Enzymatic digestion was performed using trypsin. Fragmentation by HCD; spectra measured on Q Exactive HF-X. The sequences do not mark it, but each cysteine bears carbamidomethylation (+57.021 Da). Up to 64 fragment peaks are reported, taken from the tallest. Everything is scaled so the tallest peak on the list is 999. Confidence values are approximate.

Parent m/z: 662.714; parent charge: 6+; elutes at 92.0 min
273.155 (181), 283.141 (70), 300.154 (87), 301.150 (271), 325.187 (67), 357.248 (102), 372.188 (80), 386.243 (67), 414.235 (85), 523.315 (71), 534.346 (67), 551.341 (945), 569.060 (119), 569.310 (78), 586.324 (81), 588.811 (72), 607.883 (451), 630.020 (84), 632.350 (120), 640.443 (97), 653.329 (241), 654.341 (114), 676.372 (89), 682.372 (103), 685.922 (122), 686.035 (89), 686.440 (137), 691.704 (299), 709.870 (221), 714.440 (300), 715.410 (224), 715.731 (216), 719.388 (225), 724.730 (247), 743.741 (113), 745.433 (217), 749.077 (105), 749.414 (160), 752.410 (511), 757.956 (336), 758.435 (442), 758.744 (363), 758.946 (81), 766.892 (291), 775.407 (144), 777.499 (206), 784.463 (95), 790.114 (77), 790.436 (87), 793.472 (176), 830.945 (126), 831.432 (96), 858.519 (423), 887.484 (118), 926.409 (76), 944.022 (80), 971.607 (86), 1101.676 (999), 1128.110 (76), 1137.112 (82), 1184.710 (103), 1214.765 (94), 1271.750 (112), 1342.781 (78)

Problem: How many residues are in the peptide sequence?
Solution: The peptide has 37 residues.

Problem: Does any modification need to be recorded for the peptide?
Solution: None.

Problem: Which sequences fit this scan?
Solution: HIQLAVRNDEELNKLLGEVTIASGGVLPNIHAVLLPK
Probability: 99%

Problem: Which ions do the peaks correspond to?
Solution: int. LGE = 300.154 | int. SGGV = 301.150 | int. LPN = 325.187 | y3 = 357.248 | y10(2+) = 551.341 | b10(2+) = 588.811 | y11(2+) = 607.883 | int. PNIHAV = 632.350 | y6 = 640.443 | b11(2+) = 653.329 | y13(2+) = 685.922 | b18(3+) = 691.704 | b12(2+) = 709.870 | y14(2+) = 714.440 | b19(3+) = 724.730 | y15(2+) = 757.956 | b13(2+) = 766.892 | y7 = 777.499 | y16-H2O(2+) = 784.463 | y16(2+) = 793.472 | b14(2+) = 830.945 | b15(2+) = 887.484 | b16(2+) = 944.022 | y10 = 1101.676 | b20-H2O(2+) = 1128.110 | b20(2+) = 1137.112 | y11 = 1214.765